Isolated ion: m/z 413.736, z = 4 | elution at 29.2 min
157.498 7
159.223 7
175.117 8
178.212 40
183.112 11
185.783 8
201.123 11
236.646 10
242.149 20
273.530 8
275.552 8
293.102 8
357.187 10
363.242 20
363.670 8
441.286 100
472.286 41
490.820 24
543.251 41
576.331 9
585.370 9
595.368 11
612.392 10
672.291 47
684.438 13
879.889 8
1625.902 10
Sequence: RAEADEVGVLLARPR - 99%
Monoisotopic mass: 1650.9166 Da
Share of listed intensity explained: 53%
Bond coverage: 7 of 14
Order not fixed by the main ion series: R1-E3, A4-D5, G8-V9, L11-P14
Ions assigned: y1+ = 175.117; b3+ = 357.187; y6++ = 363.242; y8++ = 441.286; y9++ = 490.820; b5+ = 543.251; y5-NH3+ = 595.368; y5+ = 612.392; b6+ = 672.291

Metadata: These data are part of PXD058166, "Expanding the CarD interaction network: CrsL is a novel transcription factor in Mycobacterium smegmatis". Biological source: Mycolicibacterium smegmatis. Recorded for this sample: material: cells; genotype: CarD-FLAG; treatment: anhydrotetracycline induction; dose: 1 ng/mL anhydrotetracycline; time: stationary phase (24 h); medium: Middlebrook 7H9 with 0.2% glycerol and 0.05% Tween 80; extract: anti-FLAG immunoprecipitation eluate. Digestion: trypsin. Fragmentation: HCD; instrument: Orbitrap Fusion Lumos.